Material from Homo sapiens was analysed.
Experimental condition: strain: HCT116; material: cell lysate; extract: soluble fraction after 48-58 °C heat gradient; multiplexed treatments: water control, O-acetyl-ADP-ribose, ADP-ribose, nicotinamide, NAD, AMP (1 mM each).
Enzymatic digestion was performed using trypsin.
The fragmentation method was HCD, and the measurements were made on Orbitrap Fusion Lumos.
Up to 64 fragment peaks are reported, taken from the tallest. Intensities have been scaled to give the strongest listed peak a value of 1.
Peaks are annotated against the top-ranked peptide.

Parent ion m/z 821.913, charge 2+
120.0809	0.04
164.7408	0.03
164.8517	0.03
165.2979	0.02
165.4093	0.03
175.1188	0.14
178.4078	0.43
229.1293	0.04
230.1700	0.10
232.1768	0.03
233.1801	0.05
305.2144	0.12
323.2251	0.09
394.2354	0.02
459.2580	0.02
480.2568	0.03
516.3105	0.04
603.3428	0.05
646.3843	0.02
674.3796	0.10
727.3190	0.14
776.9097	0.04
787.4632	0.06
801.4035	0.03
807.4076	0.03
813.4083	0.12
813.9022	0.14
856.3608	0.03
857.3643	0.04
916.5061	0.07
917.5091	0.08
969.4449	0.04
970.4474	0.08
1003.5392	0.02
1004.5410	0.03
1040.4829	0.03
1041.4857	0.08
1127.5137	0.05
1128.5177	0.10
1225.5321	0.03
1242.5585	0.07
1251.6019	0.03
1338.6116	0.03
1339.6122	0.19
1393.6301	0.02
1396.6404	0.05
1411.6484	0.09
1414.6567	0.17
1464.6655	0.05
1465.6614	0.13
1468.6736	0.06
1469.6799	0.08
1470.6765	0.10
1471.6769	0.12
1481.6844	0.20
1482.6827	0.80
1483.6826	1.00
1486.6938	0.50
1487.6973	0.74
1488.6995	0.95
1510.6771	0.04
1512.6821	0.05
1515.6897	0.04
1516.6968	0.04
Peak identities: {"imm(F)": 120.0809, "y1": 175.1188, "y2-NH3": 229.1293, "cleaved tag": 305.2144, "y4": 480.2568, "b2": 516.3105, "b3": 603.3428, "a4": 646.3843, "b4": 674.3796, "y6": 727.3190, "b5": 787.4632, "y7": 856.3608, "b6": 916.5061, "b6 iso1": 917.5091, "y8": 969.4449, "b7": 1003.5392, "b7 iso1": 1004.5410, "y9": 1040.4829, "y10": 1127.5137}
Potential peptides:
1. [TMTpro]-PNSALESC[Carbamidomethyl]SFAR (90%)
PTMs: a TMTpro tag on the N-terminus and carbamidomethylation on C8
Molecular formula: C63[13C]7H112N18[15N]2O23S
Monoisotopic mass: 1641.8105 Da
Matched intensity: 14%
Bonds covered: 8 of 11
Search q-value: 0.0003
Source protein: Ran GTPase-activating protein 1 (RANGAP1, P46060)
Protein positions: 566-577
Taxon: Homo sapiens
Measured neutral mass: 1641.811 Da
Residues the ladder does not order: P1-N2, S9-A11